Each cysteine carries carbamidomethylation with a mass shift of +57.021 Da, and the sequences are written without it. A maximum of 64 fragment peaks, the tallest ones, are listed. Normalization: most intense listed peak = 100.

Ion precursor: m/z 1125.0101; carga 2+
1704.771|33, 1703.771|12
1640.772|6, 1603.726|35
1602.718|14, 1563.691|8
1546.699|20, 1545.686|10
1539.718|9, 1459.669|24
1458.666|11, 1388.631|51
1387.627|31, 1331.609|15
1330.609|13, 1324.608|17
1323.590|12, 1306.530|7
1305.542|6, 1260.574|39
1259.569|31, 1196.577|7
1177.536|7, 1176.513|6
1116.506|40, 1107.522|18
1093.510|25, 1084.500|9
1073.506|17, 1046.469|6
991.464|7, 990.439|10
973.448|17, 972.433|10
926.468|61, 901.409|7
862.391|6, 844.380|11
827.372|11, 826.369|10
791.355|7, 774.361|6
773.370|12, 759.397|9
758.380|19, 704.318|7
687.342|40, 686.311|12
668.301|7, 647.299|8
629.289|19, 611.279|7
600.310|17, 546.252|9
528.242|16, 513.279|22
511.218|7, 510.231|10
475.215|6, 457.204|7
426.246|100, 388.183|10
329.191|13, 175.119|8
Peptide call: GTQTSATGSAGAGEM[+15.9949]PAASSSPPGR
Chance of being right: 0.99
Modified residues: oxidation on M15; Formula: C88H145N29O38S; Explained intensity: 67%; Backbone bonds with an ion: 18 of 24
Fragment ions:
m/z 175.119: y1
m/z 329.191: y3
m/z 388.183: b4
m/z 426.246: y4
m/z 457.204: b5-H2O
m/z 475.215: b5
m/z 513.279: y5
m/z 528.242: b6-H2O
m/z 546.252: b6
m/z 600.310: y6
m/z 629.289: b7-H2O
m/z 647.299: b7
m/z 686.311: b8-H2O
m/z 687.342: y7
m/z 704.318: b8
m/z 758.380: y8
m/z 791.355: b9
m/z 844.380: b10-H2O
m/z 862.391: b10
m/z 901.409: b11-H2O
m/z 926.468: y10
m/z 972.433: b12-H2O
m/z 1073.506: y11
m/z 1116.506: precursor-NH3^2
m/z 1176.513: b14
m/z 1259.569: y13
m/z 1260.574: y13 iso1
m/z 1305.542: b15-H2O
m/z 1306.530: b15-NH3
m/z 1330.609: y14
m/z 1331.609: y14 iso1
m/z 1387.627: y15
m/z 1388.631: y15 iso1
m/z 1458.666: y16
m/z 1545.686: y17
m/z 1602.718: y18
m/z 1703.771: y19

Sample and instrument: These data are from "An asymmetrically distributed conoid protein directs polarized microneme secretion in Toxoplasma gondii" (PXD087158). The sample derives from Toxoplasma gondii ME49. Biotinylated proteins enriched on streptavidin magnetic beads, separated by SDS-PAGE, in-gel reduced, alkylated and trypsin-digested; peptides analysed by LC-MS/MS on Orbitrap Astral and Orbitrap Eclipse. Sample details: extract: streptavidin enrichment of biotinylated proteins, in-gel tryptic digest. Proteins were subjected to digestion with trypsin.